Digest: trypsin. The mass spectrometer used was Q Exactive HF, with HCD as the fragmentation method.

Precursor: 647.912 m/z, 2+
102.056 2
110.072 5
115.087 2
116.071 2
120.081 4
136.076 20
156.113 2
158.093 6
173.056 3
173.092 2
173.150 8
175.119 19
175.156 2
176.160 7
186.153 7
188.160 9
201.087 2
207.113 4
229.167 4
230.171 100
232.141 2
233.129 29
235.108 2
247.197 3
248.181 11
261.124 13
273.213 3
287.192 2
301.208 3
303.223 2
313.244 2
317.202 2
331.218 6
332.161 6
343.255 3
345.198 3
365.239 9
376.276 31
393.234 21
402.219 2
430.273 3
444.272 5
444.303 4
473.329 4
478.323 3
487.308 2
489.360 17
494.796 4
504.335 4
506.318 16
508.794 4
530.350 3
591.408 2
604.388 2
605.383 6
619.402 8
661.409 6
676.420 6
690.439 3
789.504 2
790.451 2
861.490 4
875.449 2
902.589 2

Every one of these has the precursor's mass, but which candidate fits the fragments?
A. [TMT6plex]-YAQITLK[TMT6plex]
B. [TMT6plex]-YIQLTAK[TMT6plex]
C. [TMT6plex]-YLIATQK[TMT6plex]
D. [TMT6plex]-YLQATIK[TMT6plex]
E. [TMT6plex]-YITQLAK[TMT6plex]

Candidate C. b and y ions with a match: 4 for A, 5 for B, 10 for C, 6 for D and 5 for E.

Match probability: 0.99
Labelled peaks:
immonium Y: 136.076
whole tag: 230.171
a1: 365.239
y1: 376.276
b1: 393.234
a2: 478.323
y2-NH3: 487.308
y2: 504.335
b2: 506.318
a3: 591.408
y3: 605.383
b3: 619.402
y4: 676.420
b4: 690.439
y5: 789.504
y6: 902.589